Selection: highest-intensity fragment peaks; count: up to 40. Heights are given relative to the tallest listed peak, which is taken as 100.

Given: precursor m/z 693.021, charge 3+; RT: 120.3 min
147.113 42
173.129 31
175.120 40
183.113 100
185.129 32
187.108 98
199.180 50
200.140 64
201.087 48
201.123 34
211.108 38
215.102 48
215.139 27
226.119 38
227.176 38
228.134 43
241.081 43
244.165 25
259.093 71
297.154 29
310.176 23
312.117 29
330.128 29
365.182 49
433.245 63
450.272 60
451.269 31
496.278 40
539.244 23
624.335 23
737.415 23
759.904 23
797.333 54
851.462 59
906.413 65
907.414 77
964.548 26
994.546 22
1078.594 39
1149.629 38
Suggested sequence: QVEEAEELANLNLQK[Carboxymethyl]YK (moderate)
Matched peaks: 147.11 -> y1 | 200.14 -> a2 | 211.11 -> b2-NH3 | 228.13 -> b2 | 310.18 -> y2 | 312.12 -> int EEA-H2O | 330.13 -> int EEA | 496.28 -> y3 | 539.24 -> b5-H2O | 624.34 -> y4 | 737.42 -> y5 | 797.33 -> b7-H2O | 851.46 -> y6 | 964.55 -> y7 | 1078.59 -> y8 | 1149.63 -> y9

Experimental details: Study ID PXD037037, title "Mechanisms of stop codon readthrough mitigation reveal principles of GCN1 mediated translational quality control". Species in the dataset: Caenorhabditis elegans and Homo sapiens. The peptides come from proteins digested with trypsin. Spectra were recorded on Q Exactive HF using HCD fragmentation.